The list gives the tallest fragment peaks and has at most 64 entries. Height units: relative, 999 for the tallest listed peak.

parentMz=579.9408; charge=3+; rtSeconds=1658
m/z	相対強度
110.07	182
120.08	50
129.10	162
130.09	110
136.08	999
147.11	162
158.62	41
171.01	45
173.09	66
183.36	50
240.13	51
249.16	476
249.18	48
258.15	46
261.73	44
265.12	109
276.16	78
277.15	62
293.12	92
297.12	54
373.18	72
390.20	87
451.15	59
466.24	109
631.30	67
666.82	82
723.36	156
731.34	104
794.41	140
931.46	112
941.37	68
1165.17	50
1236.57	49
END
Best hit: LYEANSEHAGYLNEK
Estimated confidence: 99%
Modifications: none
Elemental formula: C76H112N20O27
Calculated mass: 1736.8006 Da
Precursor mass error: -0.0 ppm
Matched intensity: 83%
Bonds covered: 9 of 14
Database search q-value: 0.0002
Protein match: SPARC-like protein 1 (SPARCL1, Q14515)
Taxon: Homo sapiens
Precursor neutral mass: 1736.801 Da
Order not shown by the fragments: L1-Y2, N5-E7, G10-L12
Matched peaks: 110.07 [Imm-H] | 129.10 [y1-H2O] | 130.09 [y1-NH3] | 136.08 [Imm-Y] | 147.11 [y1] | 249.16 [a2] | 258.15 [y2-H2O] | 265.12 [internal YE-CO] | 276.16 [y2] | 277.15 [b2] | 293.12 [internal YE] | 373.18 [y3-NH3] | 390.20 [y3] | 466.24 [y8²⁺] | 631.30 [y11²⁺] | 666.82 [y12²⁺] | 723.36 [y6] | 731.34 [y13²⁺] | 794.41 [y7] | 931.46 [y8]

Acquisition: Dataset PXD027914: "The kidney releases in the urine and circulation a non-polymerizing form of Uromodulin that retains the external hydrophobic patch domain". In terms of species, the sample is from Homo sapiens. Experimental condition: material: urine; method: Orbitrap Exploris 480, FAIMS 3 compensation voltages, 180 min gradient. Peptides were produced with trypsin as the protease. Which fragmentation method? HCD.